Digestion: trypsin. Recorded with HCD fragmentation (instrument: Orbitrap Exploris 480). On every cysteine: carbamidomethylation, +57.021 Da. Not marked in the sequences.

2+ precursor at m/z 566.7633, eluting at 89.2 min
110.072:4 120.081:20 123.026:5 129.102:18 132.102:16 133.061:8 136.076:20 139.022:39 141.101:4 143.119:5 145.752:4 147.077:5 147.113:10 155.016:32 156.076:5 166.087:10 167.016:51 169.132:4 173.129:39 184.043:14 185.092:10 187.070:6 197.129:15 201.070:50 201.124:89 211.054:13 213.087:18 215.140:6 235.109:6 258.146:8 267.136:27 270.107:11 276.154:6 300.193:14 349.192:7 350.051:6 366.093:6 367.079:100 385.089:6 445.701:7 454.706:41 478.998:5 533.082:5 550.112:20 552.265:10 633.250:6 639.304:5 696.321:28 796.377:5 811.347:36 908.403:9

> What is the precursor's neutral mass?
1131.512 Da; that is (m/z − 1.00728) times 2.

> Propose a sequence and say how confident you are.
[Gln->pyro-Glu]-QLPDGSFEEK (99%)

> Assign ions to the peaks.
- 147.113: y(1)
- 276.154: y(2)
- 552.265: y(4)
- 639.304: y(5)
- 696.321: y(6)
- 811.347: y(7)
- 908.403: y(8)
- 454.706: y(8)(2+)
- 129.102: y(1)-18
- 258.146: y(2)-18
- 445.701: y(8)-18(2+)
- 197.129: a(2)
- 270.107: PDG internal
- 633.250: PDGSFE internal
- 120.081: imm F

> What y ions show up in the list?
y1, y2, y4, y5, y6, y7 and y8.

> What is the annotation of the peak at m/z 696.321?
m/z 696.321 is assigned as y(6), that is, the last 6 residues (GSFEEK), charge 1+.